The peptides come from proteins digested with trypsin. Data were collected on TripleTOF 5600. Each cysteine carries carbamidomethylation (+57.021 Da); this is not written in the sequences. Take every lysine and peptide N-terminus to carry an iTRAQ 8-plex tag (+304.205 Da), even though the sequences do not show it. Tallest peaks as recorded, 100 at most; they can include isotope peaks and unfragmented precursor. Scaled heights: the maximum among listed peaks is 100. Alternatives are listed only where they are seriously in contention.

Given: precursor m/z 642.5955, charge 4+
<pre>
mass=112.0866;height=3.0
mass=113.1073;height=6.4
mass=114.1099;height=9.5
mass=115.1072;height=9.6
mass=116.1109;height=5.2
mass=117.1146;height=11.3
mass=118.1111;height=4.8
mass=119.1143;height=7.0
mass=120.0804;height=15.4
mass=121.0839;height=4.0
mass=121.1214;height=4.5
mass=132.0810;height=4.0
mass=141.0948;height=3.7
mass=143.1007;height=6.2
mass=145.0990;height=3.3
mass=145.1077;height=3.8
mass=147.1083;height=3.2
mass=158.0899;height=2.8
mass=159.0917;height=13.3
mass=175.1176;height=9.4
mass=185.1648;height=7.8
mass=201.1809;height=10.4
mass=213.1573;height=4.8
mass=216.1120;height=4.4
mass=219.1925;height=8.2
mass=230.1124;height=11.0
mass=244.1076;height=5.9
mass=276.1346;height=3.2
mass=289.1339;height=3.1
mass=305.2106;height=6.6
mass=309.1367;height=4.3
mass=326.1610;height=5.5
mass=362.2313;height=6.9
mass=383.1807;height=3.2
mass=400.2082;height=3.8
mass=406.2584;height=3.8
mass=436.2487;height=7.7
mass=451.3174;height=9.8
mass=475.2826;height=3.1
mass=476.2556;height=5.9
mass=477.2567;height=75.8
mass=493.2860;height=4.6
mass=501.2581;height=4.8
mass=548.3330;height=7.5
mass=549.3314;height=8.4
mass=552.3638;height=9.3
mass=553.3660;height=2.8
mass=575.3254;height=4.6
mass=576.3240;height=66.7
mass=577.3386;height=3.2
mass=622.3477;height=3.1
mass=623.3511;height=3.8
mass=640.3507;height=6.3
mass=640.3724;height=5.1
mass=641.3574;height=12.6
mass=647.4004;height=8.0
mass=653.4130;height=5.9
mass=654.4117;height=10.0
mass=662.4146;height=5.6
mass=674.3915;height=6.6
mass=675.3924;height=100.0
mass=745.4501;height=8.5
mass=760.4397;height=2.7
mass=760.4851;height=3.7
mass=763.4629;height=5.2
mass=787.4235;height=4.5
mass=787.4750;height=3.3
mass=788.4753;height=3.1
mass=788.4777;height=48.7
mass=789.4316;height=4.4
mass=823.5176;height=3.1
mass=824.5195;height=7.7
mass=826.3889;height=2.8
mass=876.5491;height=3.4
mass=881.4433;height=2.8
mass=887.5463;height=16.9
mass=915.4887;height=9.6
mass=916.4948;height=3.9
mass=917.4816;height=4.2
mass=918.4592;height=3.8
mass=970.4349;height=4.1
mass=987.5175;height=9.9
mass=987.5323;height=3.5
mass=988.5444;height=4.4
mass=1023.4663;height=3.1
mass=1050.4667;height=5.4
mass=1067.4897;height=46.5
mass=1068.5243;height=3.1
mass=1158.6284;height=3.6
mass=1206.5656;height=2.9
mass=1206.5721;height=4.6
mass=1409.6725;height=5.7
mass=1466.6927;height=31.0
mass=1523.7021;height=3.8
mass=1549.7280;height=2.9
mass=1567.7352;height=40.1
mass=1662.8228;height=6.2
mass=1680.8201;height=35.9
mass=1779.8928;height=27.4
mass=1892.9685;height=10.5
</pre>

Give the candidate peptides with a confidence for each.
GDVVIVLTGWRPGSGFTNTMR - firm

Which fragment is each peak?
imm R-NH3: 112.09
reporter: 113.11
reporter: 114.11
reporter: 115.11
reporter: 116.11
reporter: 117.11
reporter: 118.11
reporter: 119.11
reporter: 121.12
y1-NH3+: 158.09
imm W: 159.09
y1+: 175.12
VI-CO internal: 185.16
VI internal: 213.16
GW-CO internal: 216.11
GW internal: 244.11
y2-NH3+: 289.13
whole tag: 305.21
b1+: 362.23
GWR internal: 400.21
b2+: 477.26
TGWR internal: 501.26
a3+: 548.33
b3+: 576.32
a4+: 647.40
b4+: 675.39
a5+: 760.49
b5+: 788.48
y7+: 826.39
y16-H2O++: 881.44
b6+: 887.55
y9+: 970.43
y18-H2O++: 987.52
y10-NH3+: 1050.47
y10+: 1067.49
y11-NH3+: 1206.57
y12+: 1409.67
y13+: 1466.69
y14-H2O+: 1549.73
y14+: 1567.74
y15-H2O+: 1662.82
y15+: 1680.82
y16+: 1779.89
y17+: 1892.97
Probably mixed in: TSFFQALGITTK (3+, m/z 641.38): y1+ 451.32, b2+ 493.29, y2+ 552.36, y3+ 653.41, b4+ 787.42, y5+ 823.52, b5+ 915.49